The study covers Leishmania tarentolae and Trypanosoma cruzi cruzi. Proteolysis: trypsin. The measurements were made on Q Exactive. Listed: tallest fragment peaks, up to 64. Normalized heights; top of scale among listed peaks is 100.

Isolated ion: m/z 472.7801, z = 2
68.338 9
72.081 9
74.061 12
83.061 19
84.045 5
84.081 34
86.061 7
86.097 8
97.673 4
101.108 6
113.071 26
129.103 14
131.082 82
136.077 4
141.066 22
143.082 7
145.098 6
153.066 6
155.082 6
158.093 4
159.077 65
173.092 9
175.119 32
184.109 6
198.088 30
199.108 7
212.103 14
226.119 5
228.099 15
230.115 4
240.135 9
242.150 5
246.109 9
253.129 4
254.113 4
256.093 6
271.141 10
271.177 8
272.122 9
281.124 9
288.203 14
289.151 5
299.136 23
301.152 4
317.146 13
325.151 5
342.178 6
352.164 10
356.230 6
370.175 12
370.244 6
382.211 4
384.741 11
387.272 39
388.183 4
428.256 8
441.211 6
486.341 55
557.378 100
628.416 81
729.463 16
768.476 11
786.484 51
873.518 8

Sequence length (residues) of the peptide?
Peptide length = 10 residues.

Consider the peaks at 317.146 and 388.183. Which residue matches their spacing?
Subtraction gives 71.037, which matches the residue mass of alanine (A) (71.037).

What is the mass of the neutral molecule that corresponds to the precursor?
943.546 Da; that is (m/z − 1.00728) times 2.

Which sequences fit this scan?
ASGTAAVVLR
Certainty: 0.99

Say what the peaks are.
- 175.119: y1 +R
- 288.203: y2 +L
- 387.272: y3 +V
- 486.341: y4 +V
- 557.378: y5 +A
- 628.416: y6 +A
- 729.463: y7 +T
- 786.484: y8 +G
- 873.518: y9 +S
- 159.077: b2 +AS
- 317.146: b4 +GT
- 388.183: b5 +A
- 158.093: y1-NH3
- 271.177: y2-NH3
- 370.244: y3-NH3
- 356.230: y7-H2O++
- 768.476: y8-H2O
- 384.741: y8-H2O++
- 428.256: y9-H2O++
- 141.066: b2-H2O
- 198.088: b3-H2O
- 299.136: b4-H2O
- 370.175: b5-H2O
- 441.211: b6-H2O
- 131.082: a2
- 289.151: a4
- 143.082: internal-AA
- 145.098: internal-TA-CO
- 155.082: internal-TA-H2O
- 173.092: internal-TA
- 212.103: internal-GTA-H2O
- 228.099: internal-SGT-H2O
- 230.115: internal-GTA
- 242.150: internal-AAV
- 246.109: internal-SGT
- 301.152: internal-GTAA
- 72.081: imm V
- 74.061: imm T
- 86.097: imm L/I

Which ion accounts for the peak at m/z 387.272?
The ion y3 gives the peak at m/z 387.272; it corresponds to the last 3 residues (VLR), charge 1+.